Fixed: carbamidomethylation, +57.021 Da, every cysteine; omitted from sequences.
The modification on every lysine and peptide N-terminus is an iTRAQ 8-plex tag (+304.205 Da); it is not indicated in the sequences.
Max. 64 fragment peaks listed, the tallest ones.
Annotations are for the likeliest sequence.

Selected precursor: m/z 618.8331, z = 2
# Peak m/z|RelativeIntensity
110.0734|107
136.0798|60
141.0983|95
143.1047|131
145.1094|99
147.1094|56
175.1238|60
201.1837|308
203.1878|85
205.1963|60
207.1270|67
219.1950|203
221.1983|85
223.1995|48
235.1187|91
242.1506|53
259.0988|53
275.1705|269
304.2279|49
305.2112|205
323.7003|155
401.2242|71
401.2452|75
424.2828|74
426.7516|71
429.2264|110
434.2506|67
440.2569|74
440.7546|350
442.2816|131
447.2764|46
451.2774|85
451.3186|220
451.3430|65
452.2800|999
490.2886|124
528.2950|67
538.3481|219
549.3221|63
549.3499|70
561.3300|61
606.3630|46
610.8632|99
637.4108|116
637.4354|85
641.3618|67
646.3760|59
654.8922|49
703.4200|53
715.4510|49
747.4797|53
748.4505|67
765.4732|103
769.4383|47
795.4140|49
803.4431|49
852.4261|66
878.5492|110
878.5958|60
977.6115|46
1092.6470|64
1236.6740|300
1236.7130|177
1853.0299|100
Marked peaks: 442.2816 -> y4 | 803.4431 -> y7 +FVD | 434.2506 -> b1 +E | 795.4140 -> b4 +FVD | 852.4261 -> b5 +G | 1236.6740 -> parent | 305.2112 -> tag ion
Sequences that fit:
1. EFVDGIPR (prob. 0.85)
Modified residues: only the fixed ones | Elemental formula: C49[13C]7H89N14[15N]O16 | Calculated monoisotopic mass: 1235.6817 Da | Mass error: -24.3 ppm | Intensity explained: 12% | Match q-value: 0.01 | Observed mass: 1235.652 Da | Residues the ladder does not order: F2-D4, I6-R8

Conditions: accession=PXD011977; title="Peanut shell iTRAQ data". The sample was sourced from Arachis hypogaea. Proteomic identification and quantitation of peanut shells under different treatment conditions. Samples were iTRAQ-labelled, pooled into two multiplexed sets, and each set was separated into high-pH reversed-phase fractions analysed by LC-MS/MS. Sample details: run type: fraction series; material: shell; extract: high-pH reversed-phase peptide fraction; itraq channels: mixed treatment conditions. Proteins were digested with trypsin. Recorded on TripleTOF 5600.